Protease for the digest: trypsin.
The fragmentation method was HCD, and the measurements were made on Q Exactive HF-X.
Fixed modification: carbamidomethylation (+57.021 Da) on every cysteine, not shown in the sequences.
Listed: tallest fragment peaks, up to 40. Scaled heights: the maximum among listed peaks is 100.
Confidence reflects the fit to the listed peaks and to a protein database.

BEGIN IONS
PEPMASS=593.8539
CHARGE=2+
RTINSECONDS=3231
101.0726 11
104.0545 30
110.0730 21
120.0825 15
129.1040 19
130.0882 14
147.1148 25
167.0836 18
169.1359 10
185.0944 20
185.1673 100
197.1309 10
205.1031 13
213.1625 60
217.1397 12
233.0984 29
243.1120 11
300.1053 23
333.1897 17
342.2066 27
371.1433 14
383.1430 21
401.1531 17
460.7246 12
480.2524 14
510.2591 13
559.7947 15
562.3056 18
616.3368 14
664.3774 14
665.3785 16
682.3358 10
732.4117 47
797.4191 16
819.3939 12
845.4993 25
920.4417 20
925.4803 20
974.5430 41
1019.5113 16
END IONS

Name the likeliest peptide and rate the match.
LVEIGLTQWK (almost certain, 99%)

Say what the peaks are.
[(101.0726, "imm Q"), (129.1040, "y(1)-H2O"), (130.0882, "y(1)-NH3"), (147.1148, "y(1)"), (185.1673, "a(2)"), (213.1625, "b(2)"), (342.2066, "b(3)"), (562.3056, "y(4)"), (732.4117, "y(6)"), (845.4993, "y(7)"), (974.5430, "y(8)")]

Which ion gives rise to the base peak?
Identity of m/z 185.1673: a(2) - the first 2 residues (LV), charge 1+, minus CO.

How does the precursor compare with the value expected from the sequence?
That is an error of +14.7 ppm, since the calculated m/z is 593.8452.

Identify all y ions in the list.
y1, y4, y6, y7 and y8.

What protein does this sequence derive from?
Peptidase U32 family protein (RAK27_03600, A0AAW9JR09, Carnobacterium maltaromaticum), residues 232 to 241.